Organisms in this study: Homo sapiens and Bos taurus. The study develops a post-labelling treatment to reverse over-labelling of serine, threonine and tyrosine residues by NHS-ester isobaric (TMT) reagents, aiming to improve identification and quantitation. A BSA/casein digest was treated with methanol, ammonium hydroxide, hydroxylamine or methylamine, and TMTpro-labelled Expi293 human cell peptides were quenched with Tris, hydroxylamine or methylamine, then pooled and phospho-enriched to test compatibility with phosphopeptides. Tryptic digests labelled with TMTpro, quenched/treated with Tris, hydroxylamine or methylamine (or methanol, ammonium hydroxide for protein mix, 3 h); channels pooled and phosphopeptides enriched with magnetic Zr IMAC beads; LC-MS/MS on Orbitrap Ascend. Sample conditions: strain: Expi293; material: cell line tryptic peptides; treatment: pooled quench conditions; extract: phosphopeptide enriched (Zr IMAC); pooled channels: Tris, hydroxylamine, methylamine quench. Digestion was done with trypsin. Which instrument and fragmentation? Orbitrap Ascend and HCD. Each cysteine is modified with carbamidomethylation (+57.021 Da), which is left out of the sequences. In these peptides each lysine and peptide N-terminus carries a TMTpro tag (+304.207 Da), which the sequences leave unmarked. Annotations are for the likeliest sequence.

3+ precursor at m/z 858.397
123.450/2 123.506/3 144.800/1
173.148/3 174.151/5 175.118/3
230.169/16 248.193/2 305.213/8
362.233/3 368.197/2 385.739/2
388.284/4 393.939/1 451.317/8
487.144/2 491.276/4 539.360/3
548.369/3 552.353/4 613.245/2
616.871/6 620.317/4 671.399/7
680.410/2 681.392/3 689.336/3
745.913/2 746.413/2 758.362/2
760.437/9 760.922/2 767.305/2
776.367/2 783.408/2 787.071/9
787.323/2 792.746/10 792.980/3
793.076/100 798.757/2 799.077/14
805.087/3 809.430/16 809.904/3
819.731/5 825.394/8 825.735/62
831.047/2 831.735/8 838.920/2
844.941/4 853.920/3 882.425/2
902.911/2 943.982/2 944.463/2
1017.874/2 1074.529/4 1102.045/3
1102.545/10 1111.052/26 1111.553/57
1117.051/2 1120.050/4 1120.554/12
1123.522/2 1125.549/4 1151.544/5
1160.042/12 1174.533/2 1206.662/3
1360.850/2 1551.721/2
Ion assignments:
  451.32 y1
  671.40 y3
  552.35 y4²⁺
  616.87 y5²⁺
  681.39 y6²⁺
  745.91 y7²⁺
  362.23 b1
  491.28 b2
  620.32 b3
  787.32 b4
  844.94 y9-H3PO4²⁺
  689.34 b4-H3PO4
  902.91 b10-H3PO4²⁺
  825.74 precursor-H3PO4³⁺
  305.21 intact tag
  746.41 y7²⁺ 13C
Call: GEES[+79.9663]S[+79.9663]EEEEKGYK
Reliability: almost certain, 99%
Chemical formula: C85[13C]21H170N18[15N]6O44P2
Calculated monoisotopic mass: 2572.1805 Da
Matched intensity: 23%
Bond coverage: 10 of 12
Taxon: Homo sapiens
Order taken from the database: S5-E6, G11-Y12